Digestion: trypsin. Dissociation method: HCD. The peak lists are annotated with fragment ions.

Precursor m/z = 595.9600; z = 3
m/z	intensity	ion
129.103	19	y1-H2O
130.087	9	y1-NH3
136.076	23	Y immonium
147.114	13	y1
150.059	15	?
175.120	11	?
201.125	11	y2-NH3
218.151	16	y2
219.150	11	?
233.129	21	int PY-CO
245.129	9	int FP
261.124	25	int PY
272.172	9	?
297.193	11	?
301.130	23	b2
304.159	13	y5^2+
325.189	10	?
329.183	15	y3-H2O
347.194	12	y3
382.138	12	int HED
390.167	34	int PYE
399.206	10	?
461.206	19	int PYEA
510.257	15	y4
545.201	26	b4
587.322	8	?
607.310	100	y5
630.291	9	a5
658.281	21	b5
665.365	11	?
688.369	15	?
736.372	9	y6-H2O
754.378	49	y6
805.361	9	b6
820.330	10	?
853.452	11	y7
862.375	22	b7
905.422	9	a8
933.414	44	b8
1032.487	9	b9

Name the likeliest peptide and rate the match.
YHEDIFGAVFPYEAK
Confidence: 99%
Could also be: none

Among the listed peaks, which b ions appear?
b2, b4, b5, b6, b7, b8 and b9.

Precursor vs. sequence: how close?
The calculated value is m/z 595.9543, and the resulting error is +9.6 ppm.